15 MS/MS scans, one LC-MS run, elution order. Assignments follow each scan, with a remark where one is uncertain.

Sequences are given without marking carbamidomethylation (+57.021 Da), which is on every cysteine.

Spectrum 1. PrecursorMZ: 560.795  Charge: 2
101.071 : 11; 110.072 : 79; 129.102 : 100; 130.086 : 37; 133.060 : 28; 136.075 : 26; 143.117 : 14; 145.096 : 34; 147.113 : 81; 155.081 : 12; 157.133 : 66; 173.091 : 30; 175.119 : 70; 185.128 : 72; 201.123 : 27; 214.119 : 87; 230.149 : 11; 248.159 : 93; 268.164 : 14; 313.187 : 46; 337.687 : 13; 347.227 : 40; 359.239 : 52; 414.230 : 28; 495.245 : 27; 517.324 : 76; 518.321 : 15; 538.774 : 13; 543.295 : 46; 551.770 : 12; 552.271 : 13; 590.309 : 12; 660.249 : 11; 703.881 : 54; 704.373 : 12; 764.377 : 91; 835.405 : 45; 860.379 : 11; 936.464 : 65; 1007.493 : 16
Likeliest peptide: LATASSDNTIK 0.50; IATASSDNTIK 0.50
Peaks accounted for for the first candidate:
y1: 147.113
y5: 590.309
y7: 764.377
y8: 835.405
y9: 936.464
y10: 1007.493
b2: 185.128
y1-H2O: 129.102
y1-NH3: 130.086
y10-H2O++: 495.245
b3-H2O: 268.164
a2: 157.133

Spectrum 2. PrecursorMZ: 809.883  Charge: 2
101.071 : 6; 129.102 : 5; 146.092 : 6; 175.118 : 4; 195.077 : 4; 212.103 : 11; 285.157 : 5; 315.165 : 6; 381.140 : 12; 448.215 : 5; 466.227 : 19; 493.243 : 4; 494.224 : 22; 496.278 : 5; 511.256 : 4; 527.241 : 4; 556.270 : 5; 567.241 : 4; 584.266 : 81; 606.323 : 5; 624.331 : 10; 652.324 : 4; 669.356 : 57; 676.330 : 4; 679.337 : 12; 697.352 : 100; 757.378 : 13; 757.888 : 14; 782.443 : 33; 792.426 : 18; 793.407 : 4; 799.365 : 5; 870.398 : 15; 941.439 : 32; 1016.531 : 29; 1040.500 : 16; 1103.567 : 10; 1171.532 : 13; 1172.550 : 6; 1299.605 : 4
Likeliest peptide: YGVQMVAANMQGHGR 0.99
Explained intensity: 16%
Peaks accounted for:
y1: 175.118
y7: 799.365
y8: 870.398
y9: 941.439
y10: 1040.500
y11: 1171.532
y12: 1299.605
b4: 448.215
imm Q: 101.071

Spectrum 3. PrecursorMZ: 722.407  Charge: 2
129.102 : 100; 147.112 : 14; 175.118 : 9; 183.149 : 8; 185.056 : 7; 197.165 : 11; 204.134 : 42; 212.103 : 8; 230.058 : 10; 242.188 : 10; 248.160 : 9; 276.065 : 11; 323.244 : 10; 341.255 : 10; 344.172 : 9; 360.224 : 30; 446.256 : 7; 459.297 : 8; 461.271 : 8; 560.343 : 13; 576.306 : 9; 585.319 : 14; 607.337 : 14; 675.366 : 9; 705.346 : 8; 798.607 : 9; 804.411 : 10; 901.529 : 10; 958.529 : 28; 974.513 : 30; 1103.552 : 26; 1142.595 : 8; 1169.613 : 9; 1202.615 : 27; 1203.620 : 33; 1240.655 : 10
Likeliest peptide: KLVEGIEDTVGVGK 0.99
Explained intensity: 65%
Peaks accounted for:
y1: 147.112
y2: 204.134
y4: 360.224
y5: 459.297
y6: 560.343
y7: 675.366
y8: 804.411
y10: 974.513
y11: 1103.552
y12: 1202.615
b2: 242.188
b3: 341.255
b12: 1240.655
y1-H2O: 129.102
b3-H2O: 323.244
y12 13C: 1203.620

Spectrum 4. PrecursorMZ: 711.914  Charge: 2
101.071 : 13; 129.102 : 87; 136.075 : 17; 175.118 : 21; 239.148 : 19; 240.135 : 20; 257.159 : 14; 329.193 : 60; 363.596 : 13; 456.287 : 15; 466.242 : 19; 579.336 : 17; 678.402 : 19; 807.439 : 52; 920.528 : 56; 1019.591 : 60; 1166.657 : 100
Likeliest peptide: KQFVLEVLHPGR 0.75; KQFVLEVIHPGR 0.20
Peaks accounted for for the first candidate:
y1: 175.118
y3: 329.193
y5: 579.336
y6: 678.402
y7: 807.439
y8: 920.528
y9: 1019.591
y10: 1166.657
b2: 257.159
b2-H2O: 239.148
b2-NH3: 240.135
imm Q: 101.071

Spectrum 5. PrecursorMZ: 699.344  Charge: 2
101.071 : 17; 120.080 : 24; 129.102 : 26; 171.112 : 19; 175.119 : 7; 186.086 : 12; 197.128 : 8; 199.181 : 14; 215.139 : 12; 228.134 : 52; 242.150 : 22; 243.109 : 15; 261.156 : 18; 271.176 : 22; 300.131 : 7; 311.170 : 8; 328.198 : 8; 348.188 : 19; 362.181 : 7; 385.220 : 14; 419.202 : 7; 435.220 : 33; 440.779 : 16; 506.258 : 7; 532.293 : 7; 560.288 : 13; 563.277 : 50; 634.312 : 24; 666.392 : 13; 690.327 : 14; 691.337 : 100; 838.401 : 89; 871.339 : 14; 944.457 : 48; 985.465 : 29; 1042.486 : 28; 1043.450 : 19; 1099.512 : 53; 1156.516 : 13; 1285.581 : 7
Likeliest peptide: LGGAGGFFGAGASSGGK 0.99
Explained intensity: 68%
Peaks accounted for:
y3: 261.156
y4: 348.188
y5: 435.220
y6: 506.258
y7: 563.277
y8: 634.312
y9: 691.337
y10: 838.401
y11: 985.465
y12: 1042.486
y13: 1099.512
b2: 171.112
b3: 228.134
b7: 560.288
y1-H2O: 129.102
parent-H2O++: 690.327
internal GGA: 186.086
internal GGAG: 243.109
imm F: 120.080

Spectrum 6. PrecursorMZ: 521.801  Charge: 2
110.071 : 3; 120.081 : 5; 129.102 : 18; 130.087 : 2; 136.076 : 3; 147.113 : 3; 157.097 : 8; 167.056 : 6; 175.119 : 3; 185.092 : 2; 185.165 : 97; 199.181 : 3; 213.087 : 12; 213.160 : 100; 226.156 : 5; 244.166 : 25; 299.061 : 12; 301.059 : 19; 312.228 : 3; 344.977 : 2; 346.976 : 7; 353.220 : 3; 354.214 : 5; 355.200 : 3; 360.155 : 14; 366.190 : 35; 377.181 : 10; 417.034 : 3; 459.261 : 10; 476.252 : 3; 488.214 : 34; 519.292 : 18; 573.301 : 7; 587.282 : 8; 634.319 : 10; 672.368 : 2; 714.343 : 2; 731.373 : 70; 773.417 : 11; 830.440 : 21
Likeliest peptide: VIVPDFQPK 0.99
Explained intensity: 80%
Peaks accounted for:
y1: 147.113
y2: 244.166
y4: 519.292
y5: 634.319
y6: 731.373
y6++: 366.190
y7: 830.440
b2: 213.160
b3: 312.228
y1-H2O: 129.102
y1-NH3: 130.087
y2-H2O: 226.156
y3-H2O: 354.214
y3-NH3: 355.200
y6-NH3: 714.343
a2: 185.165
internal PD-CO: 185.092
internal PD: 213.087
internal PDF: 360.155
internal PDFQ: 488.214
imm F: 120.081

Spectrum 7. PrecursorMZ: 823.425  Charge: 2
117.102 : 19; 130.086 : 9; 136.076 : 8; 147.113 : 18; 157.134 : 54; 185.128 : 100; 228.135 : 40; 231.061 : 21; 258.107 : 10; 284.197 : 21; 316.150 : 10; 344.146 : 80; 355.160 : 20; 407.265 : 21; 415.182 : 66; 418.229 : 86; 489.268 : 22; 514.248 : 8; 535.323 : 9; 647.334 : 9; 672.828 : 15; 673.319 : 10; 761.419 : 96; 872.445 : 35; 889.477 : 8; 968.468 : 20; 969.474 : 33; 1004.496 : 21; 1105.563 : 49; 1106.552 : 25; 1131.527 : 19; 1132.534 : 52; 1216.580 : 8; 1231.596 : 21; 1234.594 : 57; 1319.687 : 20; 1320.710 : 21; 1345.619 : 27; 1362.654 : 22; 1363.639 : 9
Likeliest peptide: ALVQETDQPEQFLK 0.99
Explained intensity: 51%
Peaks accounted for:
y1: 147.113
y3: 407.265
y4: 535.323
y6: 761.419
y7: 889.477
y8: 1004.496
y10: 1234.594
y11: 1362.654
b2: 185.128
b3: 284.197
y1-NH3: 130.086
y5-NH3: 647.334
y7-NH3: 872.445
y10-H2O: 1216.580
y11-NH3: 1345.619
y11-H2O++: 672.828
y11-NH3++: 673.319
a2: 157.134
internal VQ: 228.135
internal QE: 258.107
internal QPE: 355.160

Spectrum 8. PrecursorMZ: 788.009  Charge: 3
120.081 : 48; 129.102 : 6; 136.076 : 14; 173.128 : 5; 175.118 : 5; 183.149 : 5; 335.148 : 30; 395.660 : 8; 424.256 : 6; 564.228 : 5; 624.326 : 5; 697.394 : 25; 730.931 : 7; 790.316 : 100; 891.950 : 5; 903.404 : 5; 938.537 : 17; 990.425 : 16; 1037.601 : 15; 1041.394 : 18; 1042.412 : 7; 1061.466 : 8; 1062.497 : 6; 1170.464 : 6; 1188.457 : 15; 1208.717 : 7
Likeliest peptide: TGATTESYDDFLASLPENDCR 0.90
Explained intensity: 71%
Peaks accounted for:
y1: 175.118
y2: 335.148
y4: 564.228
y6: 790.316
y6++: 395.660
y7: 903.404
y8: 990.425
y9: 1061.466
b10: 1041.394
b11: 1188.457
b11-H2O: 1170.464
imm F: 120.081
imm Y: 136.076

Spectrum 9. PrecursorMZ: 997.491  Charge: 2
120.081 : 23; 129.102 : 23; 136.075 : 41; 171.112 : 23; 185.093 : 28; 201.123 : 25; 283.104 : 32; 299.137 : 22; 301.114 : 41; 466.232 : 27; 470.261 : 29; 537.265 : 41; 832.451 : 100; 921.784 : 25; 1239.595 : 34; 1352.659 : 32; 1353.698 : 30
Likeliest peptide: ENGIEVLYEDPVVAFDGK 0.90
Explained intensity: 73%
Peaks accounted for:
y4: 466.232
y5: 537.265
y8: 832.451
y11: 1239.595
y12: 1352.659
b3: 301.114
y1-H2O: 129.102
b3-H2O: 283.104
internal GI: 171.112
imm F: 120.081
imm Y: 136.075

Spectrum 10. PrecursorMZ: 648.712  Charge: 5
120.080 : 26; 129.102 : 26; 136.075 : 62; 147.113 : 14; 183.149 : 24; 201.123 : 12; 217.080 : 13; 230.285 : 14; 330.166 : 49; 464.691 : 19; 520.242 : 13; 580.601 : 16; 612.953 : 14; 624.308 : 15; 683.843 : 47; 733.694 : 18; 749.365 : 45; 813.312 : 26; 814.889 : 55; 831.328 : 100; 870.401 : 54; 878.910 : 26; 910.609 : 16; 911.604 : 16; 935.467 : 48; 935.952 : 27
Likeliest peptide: ENAHTDYPITDLLQMMGHASRPLQDNSGK 0.90
Explained intensity: 77%
Peaks accounted for:
y1: 147.113
y5: 520.242
y13++: 683.843
y14++: 749.365
y15++: 814.889
y16++: 878.910
y17++: 935.467
y20+++: 733.694
b7: 831.328
b8++: 464.691
y1-H2O: 129.102
y16-NH3++: 870.401
b7-H2O: 813.312
internal TD: 217.080
internal ITD: 330.166
imm Y: 136.075

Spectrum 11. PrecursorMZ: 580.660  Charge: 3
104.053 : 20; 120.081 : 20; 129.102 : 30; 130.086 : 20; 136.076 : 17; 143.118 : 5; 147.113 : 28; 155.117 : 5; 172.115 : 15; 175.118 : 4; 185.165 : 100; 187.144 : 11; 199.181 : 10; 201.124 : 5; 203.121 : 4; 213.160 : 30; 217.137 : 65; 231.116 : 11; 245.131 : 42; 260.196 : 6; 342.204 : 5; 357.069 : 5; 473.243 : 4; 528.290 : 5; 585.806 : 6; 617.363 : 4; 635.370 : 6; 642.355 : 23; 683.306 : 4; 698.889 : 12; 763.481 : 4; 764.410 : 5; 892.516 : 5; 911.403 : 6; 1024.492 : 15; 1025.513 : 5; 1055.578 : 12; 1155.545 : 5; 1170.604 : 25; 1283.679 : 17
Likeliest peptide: LVMLLDYEKFDLIK 0.99
Explained intensity: 87%
Peaks accounted for:
y1: 147.113
y2: 260.196
y3++: 187.144
y5: 635.370
y6: 763.481
y7: 892.516
y8: 1055.578
y8++: 528.290
y9: 1170.604
y9++: 585.806
y10: 1283.679
y10++: 642.355
y11++: 698.889
y12++: 764.410
b2: 213.160
y1-H2O: 129.102
y1-NH3: 130.086
y5-H2O: 617.363
a2: 185.165
internal VM-CO: 203.121
internal ML-CO: 217.137
internal VM: 231.116
internal ML: 245.131
internal LLD: 342.204
internal MLLD: 473.243
imm M: 104.053
imm F: 120.081
imm Y: 136.076

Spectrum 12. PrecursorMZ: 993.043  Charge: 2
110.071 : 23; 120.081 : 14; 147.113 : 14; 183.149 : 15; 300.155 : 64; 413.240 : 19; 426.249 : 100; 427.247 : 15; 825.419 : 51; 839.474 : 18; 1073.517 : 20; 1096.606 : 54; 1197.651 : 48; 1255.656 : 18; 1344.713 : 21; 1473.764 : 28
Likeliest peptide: ALDLVEFTGTVTQAIPGPR 0.90
Explained intensity: 70%
Peaks accounted for:
y4: 426.249
y8: 839.474
y11: 1096.606
y12: 1197.651
y13: 1344.713
y14: 1473.764
b3: 300.155
b4: 413.240
imm F: 120.081

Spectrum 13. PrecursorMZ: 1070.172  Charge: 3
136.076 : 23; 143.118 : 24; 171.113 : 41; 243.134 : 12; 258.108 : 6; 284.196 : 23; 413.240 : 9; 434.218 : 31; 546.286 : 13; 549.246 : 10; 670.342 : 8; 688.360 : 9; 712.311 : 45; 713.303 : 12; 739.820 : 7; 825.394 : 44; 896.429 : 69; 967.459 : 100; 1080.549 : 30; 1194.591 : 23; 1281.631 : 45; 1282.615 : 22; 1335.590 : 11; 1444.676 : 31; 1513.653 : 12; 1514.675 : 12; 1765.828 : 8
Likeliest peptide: AVLEQECGASHPDTLGVYSNLAAIYDAMGR 0.90
Explained intensity: 85%
Peaks accounted for:
y4: 434.218
y5: 549.246
y6: 712.311
y7: 825.394
y8: 896.429
y9: 967.459
y10: 1080.549
y11: 1194.591
y12: 1281.631
y13: 1444.676
b2: 171.113
b3: 284.196
b4: 413.240
b6: 670.342
b14-NH3++: 739.820
a2: 143.118
internal LE: 243.134
internal EQ: 258.108
imm Y: 136.076

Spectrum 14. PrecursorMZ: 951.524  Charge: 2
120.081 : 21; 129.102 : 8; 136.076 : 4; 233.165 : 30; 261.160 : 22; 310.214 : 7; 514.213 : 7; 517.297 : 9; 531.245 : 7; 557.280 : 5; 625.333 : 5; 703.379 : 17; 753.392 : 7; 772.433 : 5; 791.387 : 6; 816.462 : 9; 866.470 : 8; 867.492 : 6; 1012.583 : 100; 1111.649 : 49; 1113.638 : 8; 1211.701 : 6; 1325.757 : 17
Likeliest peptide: IFSTENVVPVLWEQLK 0.90
Explained intensity: 80%
Peaks accounted for:
y4: 517.297
y5: 703.379
y6: 816.462
y8: 1012.583
y9: 1111.649
b2: 261.160
b7: 791.387
y1-H2O: 129.102
a2: 233.165
internal PVL: 310.214
internal PVLWE: 625.333
internal PVLWEQ: 753.392
imm F: 120.081

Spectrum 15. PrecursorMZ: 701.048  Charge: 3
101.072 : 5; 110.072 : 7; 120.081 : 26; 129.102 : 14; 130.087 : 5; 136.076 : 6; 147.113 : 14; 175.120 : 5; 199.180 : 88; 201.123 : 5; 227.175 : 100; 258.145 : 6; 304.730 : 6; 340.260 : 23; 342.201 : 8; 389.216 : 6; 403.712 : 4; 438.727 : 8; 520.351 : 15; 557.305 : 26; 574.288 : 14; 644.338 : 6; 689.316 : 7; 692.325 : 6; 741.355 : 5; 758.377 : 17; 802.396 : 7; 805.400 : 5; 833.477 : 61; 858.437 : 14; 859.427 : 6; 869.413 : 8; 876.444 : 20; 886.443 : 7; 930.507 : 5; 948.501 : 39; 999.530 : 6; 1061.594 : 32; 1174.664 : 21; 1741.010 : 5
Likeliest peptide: QYASEILAILLQNSPANQK 0.99
Explained intensity: 27%
Peaks accounted for:
y1: 147.113
y3: 389.216
y5: 557.305
y6: 644.338
y7: 758.377
y8: 886.443
y9: 999.530
b6: 692.325
b7: 805.400
b8: 876.444
y1-H2O: 129.102
y1-NH3: 130.087
y2-NH3: 258.145
y7-NH3: 741.355
y8-NH3: 869.413
b8-H2O: 858.437
b8-NH3: 859.427
a1: 101.072
imm Y: 136.076
Further peaks fit a co-eluting peptide: LLLLDPTDFLIK (2+), giving b2 227.175, b3 340.260, y4 520.351, y7 833.477, y8 948.501, y9 1061.594

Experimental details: The protease here was trypsin. Acquired on Q Exactive.